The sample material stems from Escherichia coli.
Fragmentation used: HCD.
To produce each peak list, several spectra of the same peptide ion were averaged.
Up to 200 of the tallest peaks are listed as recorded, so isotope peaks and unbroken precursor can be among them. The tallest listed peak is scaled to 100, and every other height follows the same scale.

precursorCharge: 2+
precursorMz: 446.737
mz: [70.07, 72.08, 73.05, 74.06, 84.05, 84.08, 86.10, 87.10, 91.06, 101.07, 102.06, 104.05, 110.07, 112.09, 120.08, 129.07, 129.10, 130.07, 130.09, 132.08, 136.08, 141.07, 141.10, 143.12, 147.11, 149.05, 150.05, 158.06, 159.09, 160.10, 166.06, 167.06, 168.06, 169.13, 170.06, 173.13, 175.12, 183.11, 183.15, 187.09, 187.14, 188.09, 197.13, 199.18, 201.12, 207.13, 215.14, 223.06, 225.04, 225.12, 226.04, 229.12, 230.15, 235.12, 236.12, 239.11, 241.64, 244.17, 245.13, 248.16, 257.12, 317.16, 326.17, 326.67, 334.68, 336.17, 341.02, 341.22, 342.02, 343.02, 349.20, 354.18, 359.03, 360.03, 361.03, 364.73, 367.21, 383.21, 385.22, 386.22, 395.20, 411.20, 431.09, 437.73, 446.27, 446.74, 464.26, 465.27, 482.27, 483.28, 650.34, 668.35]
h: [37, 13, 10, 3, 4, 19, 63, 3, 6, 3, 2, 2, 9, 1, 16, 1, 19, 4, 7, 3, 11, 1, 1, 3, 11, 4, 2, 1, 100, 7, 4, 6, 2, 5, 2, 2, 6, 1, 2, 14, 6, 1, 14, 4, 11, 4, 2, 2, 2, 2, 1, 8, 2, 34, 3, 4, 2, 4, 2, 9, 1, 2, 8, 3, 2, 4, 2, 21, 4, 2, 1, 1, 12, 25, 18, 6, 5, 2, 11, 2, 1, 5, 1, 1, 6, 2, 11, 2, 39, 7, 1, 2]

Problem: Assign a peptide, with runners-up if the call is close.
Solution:
1. Q(pyro)LWPHTK 99%

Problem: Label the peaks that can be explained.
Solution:
- 159.09: imm(W)
- 86.10: imm(L/I)
- 482.27: y4
- 70.07: imm(P)
- 235.12: internal-PH
- 129.10: y1-H2O
- 84.08: imm(K-NH3)
- 197.13: a2
- 464.26: y4-H2O
- 385.22: y3
- 147.11: y1
- 248.16: y2
- 110.07: imm(H)
- 326.17: y5-NH3++
- 483.28: y4 iso1
- 160.10: imm(W) iso1
- 130.09: y1-NH3
- 367.21: y3-H2O
- 411.20: b3
- 336.17: internal-PHT
- 239.11: internal-HT
- 84.05: a1
- 207.13: internal-PH-CO
- 87.10: imm(L/I) iso1
- 236.12: internal-PH iso1
- 74.06: imm(T)
- 326.67: y5-NH3++ iso1
- 241.64: y4++
- 334.68: y5++
- 446.74: p++
- 225.12: b2
- 465.27: y4-H2O iso1
- 230.15: y2-H2O
- 668.35: y5
- 383.21: a3
- 386.22: y3 iso1
- 650.34: y5-H2O
- 437.73: p-H2O++

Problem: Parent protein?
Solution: Threonine--tRNA ligase (thrS, P0A8M3), residues 85 to 91.

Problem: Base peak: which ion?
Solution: m/z 159.09, ion imm(W), the immonium ion of tryptophan.

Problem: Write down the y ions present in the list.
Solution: y1, y2, y3, y4 and y5.